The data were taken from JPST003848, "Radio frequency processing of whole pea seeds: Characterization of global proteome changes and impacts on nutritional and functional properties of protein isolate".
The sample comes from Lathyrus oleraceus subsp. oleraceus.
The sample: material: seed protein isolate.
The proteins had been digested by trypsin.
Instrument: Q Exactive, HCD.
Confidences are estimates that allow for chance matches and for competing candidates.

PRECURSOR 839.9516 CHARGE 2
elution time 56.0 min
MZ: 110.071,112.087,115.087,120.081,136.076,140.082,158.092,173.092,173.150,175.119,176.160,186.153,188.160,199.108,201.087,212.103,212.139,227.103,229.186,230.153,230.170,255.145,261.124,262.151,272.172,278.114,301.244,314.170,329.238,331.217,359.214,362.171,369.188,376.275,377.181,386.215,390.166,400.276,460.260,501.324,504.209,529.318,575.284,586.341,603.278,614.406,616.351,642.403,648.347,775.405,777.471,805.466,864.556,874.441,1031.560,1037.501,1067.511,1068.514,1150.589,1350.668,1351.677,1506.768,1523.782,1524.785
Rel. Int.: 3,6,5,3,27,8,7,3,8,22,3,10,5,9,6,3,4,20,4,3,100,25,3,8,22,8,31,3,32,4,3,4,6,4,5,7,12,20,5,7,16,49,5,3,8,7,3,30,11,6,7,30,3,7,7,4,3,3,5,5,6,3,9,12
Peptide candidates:
  [TMT6plex]-VAELYPEYNVPR (90%)
  [TMT6plex]-VAELYPEYVNPR (5%)
Two adjacent residues could be the other way round.
Modifications: a TMT 6/10/11-plex tag on the N-terminus
Elemental formula: C75[13C]4H120N17[15N]O22
Share of listed intensity explained: 79%
Protein: NAD-dependent epimerase/dehydratase domain-containing protein (KIW84_063590, A0A9D4W9Y0)
Position in protein: 284-295
Measured neutral mass: 1677.889 Da
Peak identities for the first candidate: imm. R-NH3 (112.087), imm. Y (136.076), y1-NH3 (158.092), int(AE-CO) (173.092), y1 (175.119), int(PE-CO) (199.108), int(AE) (201.087), int(PE) (227.103), whole tag (230.170), y2-NH3 (255.145), int(YP) (261.124), y2 (272.172), int(YN) (278.114), a1 (301.244), int(AEL) (314.170), b1 (329.238), int(YNV) (377.181), int(YPE) (390.166), b2 (400.276), a3 (501.324), int(PEYN) (504.209), b3 (529.318), int(PEYNV) (603.278), a4 (614.406), b4 (642.403), y5 (648.347), a5 (777.471), b5 (805.466), y7 (874.441), b7 (1031.560), y8 (1037.501), y9 (1150.589), y11 (1350.668), y11 M+1 (1351.677)